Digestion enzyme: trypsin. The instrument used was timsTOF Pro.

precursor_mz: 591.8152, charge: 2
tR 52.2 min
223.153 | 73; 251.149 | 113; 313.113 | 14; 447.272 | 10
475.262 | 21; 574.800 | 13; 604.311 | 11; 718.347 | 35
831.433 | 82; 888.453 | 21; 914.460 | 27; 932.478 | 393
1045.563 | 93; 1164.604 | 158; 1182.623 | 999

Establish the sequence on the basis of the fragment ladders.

Precursor m/z 591.8152, charge 2+, neutral mass 1181.616 Da.

y series, read from the C-terminus, beginning at water plus a proton (19.018):
y ion 475.262: +456.244 = residues left unassigned
y ion 604.311: +129.049 = E
y ion 718.347: +114.036 = N
y ion 831.433: +113.086 = L/I
y ion 932.478: +101.045 = T
y ion 1045.563: +113.085 = L/I
Final y -> MH+: 137.06 = H

Reading, N- to C-terminus: HLTLNE<gap 456.244> (unresolved stretches are given as masses). Any L could be I.

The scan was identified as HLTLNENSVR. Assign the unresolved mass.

The gap of 456.244 is NSVR, calculated 456.244.
The peptide's calculated mass is 1181.615 Da.

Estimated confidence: firm, 99%
Ion assignments:
ion	m/z
y4	475.26
y5	604.31
y6	718.35
y7	831.43
y8	932.48
y9	1045.56
b2	251.15
y8-18	914.46
b4-18	447.27
a2	223.15
precursor	1182.62